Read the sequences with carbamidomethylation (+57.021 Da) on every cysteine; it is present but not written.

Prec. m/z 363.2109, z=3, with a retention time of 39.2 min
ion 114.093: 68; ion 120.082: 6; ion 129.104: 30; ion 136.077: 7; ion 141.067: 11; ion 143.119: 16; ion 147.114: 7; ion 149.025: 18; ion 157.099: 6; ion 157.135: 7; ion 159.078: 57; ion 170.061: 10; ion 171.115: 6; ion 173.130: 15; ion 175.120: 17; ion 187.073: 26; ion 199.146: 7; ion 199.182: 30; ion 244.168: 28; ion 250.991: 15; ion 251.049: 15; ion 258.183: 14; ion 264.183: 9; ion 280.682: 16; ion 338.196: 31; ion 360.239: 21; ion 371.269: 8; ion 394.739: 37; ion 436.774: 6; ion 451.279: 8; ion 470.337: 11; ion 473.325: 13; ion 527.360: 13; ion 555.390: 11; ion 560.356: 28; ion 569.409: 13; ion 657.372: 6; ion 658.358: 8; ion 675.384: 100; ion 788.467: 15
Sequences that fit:
1. DALLN[Deamidated]SLGKR (0.99)
Modified residues: deamidation on N5
Elemental formula: C46H82N14O16
Mass error: +6.9 ppm
Explained intensity: 53%
Protein match: Aldo-keto reductase family 1 member D1 (AKR1D1, P51857)
Location: 241-250
Protein's organism: Homo sapiens
Residues whose order the peaks leave open: D1-A2, G8-K9
Interpreted peaks:
143.12  internal LG-CO
159.08  a2
171.12  internal LG
175.12  y1
187.07  b2
280.68  y5 2+
338.20  y6 2+
360.24  y3
394.74  y7 2+
451.28  y8 2+
473.33  y4
560.36  y5
657.37  y6-H2O
658.36  y6-NH3
675.38  y6
788.47  y7

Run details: The sample derives from Homo sapiens. Enzyme used for proteolysis: trypsin. Fragmentation mode: HCD.